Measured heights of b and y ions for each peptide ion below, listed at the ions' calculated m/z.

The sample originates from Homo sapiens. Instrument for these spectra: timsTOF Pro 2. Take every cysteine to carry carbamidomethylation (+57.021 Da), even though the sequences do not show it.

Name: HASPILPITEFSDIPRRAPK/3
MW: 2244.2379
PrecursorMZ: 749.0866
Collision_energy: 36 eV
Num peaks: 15
209.10 59 b2
296.14 69 b3
419.27 81 y7++
506.27 12 b5
593.84 60 y10++
603.83 56 b11++
619.36 59 b6
813.95 100 y14++
829.49 56 b8
870.49 52 y15++
975.56 70 y17++
1019.08 67 y18++
1054.60 47 y19++
1206.65 60 b11
1408.71 20 b13

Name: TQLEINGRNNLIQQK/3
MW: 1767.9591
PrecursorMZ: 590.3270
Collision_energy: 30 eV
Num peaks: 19
202.12 24 y3++
230.11 26 b2
275.17 32 y2
343.20 17 b3
403.23 26 y3
472.24 12 b4
516.31 32 y4
535.81 27 y9++
570.79 29 b10++
585.32 41 b5
592.83 23 y10++
629.40 19 y5
649.37 21 y11++
699.37 22 b6
713.89 32 y12++
770.43 100 y13++
834.46 27 y14++
912.49 5 b8
1184.65 2 y10

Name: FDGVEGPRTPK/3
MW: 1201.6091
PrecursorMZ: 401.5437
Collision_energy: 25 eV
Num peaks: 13
320.12 27 b3
345.21 33 y3
392.72 33 y7++
470.76 40 y9++
480.23 14 b9++
501.31 29 y4
528.28 73 y10++
528.76 46 b10++
598.37 25 y5
655.39 70 y6
784.43 100 y7
883.50 25 y8
940.52 33 y9

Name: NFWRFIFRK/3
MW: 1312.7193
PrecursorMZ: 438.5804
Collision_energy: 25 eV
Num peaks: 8
433.77 47 y6++
450.28 46 y3
526.81 100 y7++
563.37 47 y4
600.35 77 y8++
604.30 56 b4
710.43 42 y5
751.37 41 b5

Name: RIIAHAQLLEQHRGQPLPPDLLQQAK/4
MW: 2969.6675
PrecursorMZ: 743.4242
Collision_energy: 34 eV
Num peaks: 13
452.28 100 b8++
505.29 94 y9++
508.82 81 b9++
573.34 66 b10++
587.35 29 y5
662.41 70 b6
815.46 50 y7
876.49 77 b15++
903.55 34 b8
912.51 54 y8
981.56 64 b17++
1009.57 62 y9
1034.57 50 y18++

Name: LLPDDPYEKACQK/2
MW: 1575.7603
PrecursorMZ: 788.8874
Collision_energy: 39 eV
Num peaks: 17
227.18 55 b2
275.17 100 y2
435.20 51 y3
439.26 35 b4
506.24 70 y4
554.28 54 b5
634.33 59 y5
651.33 65 b6
763.38 19 y6
814.40 63 b7
926.44 62 y7
1023.49 31 y8
1071.54 59 b9
1138.52 28 y9
1253.55 93 y10
1350.60 71 y11
1430.66 21 b12

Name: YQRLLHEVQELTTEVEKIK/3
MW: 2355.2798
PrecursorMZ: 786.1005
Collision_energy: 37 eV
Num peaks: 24
260.20 52 y2
388.29 67 y3
470.75 69 b7++
474.27 52 y8++
517.33 48 y4
520.29 79 b8++
584.32 84 b9++
616.40 66 y5
648.84 69 b10++
674.40 63 b5
705.38 70 b11++
708.90 71 y12++
745.45 100 y6
755.90 15 b12++
773.42 97 y13++
811.46 40 b6
846.49 35 y7
947.54 64 y8
985.00 67 b16++
1039.57 46 b8
1049.05 88 b17++
1060.62 81 y9
1189.67 41 y10
1416.79 34 y12

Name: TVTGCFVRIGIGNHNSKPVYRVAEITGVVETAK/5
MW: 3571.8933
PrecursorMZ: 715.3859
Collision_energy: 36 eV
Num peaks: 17
319.20 39 y3
402.73 47 y8++
448.24 100 y4
546.29 35 b10++
646.38 20 y6
688.36 12 b13++
703.40 28 y7
756.89 43 b14++
804.45 50 y8
866.49 74 y16++
921.48 53 b17++
930.53 39 y17++
974.05 62 y18++
1019.54 50 b19++
1031.07 30 y19++
1156.62 28 y21++
1185.13 35 y22++

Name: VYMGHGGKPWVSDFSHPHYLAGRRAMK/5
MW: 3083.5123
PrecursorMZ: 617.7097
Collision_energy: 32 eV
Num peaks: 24
263.14 32 b2
505.29 18 y4
533.30 54 y9++
557.27 44 b10++
588.26 45 b5
601.83 52 y10++
606.80 34 b11++
650.36 59 y11++
702.30 28 b7
718.41 21 y6
718.89 100 y12++
762.40 61 y13++
781.37 3 b14++
824.88 46 b15++
830.40 34 b8
835.94 36 y14++
893.41 34 b16++
893.45 48 y15++
936.97 69 y16++
986.50 36 y17++
1065.60 8 y9
1079.54 56 y18++
1113.53 19 b10
1128.07 56 y19++

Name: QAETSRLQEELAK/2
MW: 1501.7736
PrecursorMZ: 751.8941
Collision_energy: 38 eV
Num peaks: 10
331.23 100 y3
460.28 90 y4
673.33 65 b6
786.41 45 b7
830.46 50 y7
914.47 60 b8
1043.51 60 b9
1172.55 87 b10
1285.64 79 b11
1356.68 34 b12

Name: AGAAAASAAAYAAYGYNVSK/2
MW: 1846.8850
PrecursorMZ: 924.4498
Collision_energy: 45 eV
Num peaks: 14
234.14 100 y2
447.26 60 y4
500.25 46 b7
571.28 25 b8
642.32 77 b9
830.40 49 y7
901.44 28 y8
972.48 57 y9
1018.50 27 b13
1135.54 49 y10
1206.58 28 y11
1277.62 30 y12
1348.65 42 y13
1577.76 23 y16

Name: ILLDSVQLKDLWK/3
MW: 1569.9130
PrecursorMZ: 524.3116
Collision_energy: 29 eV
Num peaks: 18
333.19 74 y2
446.28 52 y3
455.29 60 b4
515.31 87 y8++
558.82 78 y9++
561.30 43 y4
563.33 25 b10++
616.34 100 y10++
672.88 54 y11++
689.40 78 y5
729.42 66 y12++
802.48 46 y6
882.53 67 b8
930.54 56 y7
1029.61 30 y8
1116.64 51 y9
1125.65 30 b10
1231.67 12 y10

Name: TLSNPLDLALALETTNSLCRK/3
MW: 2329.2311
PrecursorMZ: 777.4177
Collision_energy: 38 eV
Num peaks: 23
302.17 60 b3
416.21 56 b4
554.77 27 y9++
611.32 49 y10++
663.36 31 y5
703.38 52 y12++
738.90 71 y13++
741.38 73 b7
777.40 45 y6
795.44 88 y14++
852.95 18 y15++
878.45 6 y7
909.49 28 y16++
925.50 24 b9
958.02 100 y17++
979.50 12 y8
1015.04 57 y18++
1038.58 51 b10
1058.56 43 y19++
1092.57 94 b20++
1108.54 68 y9
1221.63 59 y10
1292.66 40 y11